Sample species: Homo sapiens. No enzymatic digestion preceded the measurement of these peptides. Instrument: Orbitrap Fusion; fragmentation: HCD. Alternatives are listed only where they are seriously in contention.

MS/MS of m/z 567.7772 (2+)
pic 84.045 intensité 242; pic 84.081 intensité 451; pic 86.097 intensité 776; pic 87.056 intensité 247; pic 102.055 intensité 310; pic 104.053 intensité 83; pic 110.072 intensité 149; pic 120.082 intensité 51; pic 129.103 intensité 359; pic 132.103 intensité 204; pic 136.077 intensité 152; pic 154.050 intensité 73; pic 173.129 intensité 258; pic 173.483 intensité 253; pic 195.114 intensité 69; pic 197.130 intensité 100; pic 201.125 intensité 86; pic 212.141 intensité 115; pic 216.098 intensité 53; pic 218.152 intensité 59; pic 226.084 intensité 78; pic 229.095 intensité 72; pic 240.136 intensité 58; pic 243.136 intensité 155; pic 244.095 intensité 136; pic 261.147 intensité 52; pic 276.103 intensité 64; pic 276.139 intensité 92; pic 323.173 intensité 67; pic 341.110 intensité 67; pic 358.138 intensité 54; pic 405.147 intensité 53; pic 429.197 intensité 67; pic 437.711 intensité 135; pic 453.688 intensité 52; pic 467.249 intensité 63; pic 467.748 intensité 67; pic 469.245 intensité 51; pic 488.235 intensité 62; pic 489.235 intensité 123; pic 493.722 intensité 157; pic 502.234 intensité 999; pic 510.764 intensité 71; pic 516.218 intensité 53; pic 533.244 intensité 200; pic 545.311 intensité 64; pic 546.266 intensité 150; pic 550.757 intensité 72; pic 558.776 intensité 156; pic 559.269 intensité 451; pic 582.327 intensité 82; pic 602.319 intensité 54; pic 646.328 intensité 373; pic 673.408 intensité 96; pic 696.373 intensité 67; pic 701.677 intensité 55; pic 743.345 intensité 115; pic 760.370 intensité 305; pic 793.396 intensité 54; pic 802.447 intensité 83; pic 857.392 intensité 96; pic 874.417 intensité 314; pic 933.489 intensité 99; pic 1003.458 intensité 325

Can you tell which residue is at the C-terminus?
L/I, leucine or isoleucine.

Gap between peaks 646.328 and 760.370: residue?
Spacing 114.042 -> asparagine (N), residue mass 114.043.

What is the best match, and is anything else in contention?
KM(+15.99)QELNNEI (0.99)

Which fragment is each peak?
84.05 is imm(E-H2O), 84.08 is imm(K-NH3), 86.10 is imm(L/I), 87.06 is imm(N), 102.06 is imm(E), 104.05 is imm(M), 132.10 is y1, 212.14 is b2-CH4SO, 216.10 is internal NE-CO, 226.08 is internal NE-H2O, 229.10 is internal NN, 243.14 is y2-H2O, 244.10 is internal NE, 261.15 is y2, 276.10 is internal M(+15.99)Q, 276.14 is b2, 358.14 is internal NNE, 405.15 is internal M(+15.99)QE, 429.20 is b7-NH3^2+, 437.71 is b7^2+, 469.25 is b4-CH4SO, 489.24 is y4, 493.72 is b8-NH3^2+, 502.23 is b8^2+, 516.22 is b4-NH3, 533.24 is b4, 558.78 is precursor-H2O^2+, 559.27 is precursor-NH3^2+, 582.33 is b5-CH4SO, 602.32 is y5, 646.33 is b5, 696.37 is b6-CH4SO, 743.35 is b6-NH3, 760.37 is b6, 857.39 is b7-NH3, 874.42 is b7, 1003.46 is b8

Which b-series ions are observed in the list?
b2, b4, b5, b6, b7 and b8.

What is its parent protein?
Anillin (ANLN, Q9NQW6), residues 719 to 727.

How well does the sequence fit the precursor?
The calculated m/z comes out at 567.7766, for an error of +1.0 ppm.

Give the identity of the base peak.
You are looking at b8^2+ at m/z 502.234, which corresponds to the first 8 residues (KMQELNNE), charge 2+.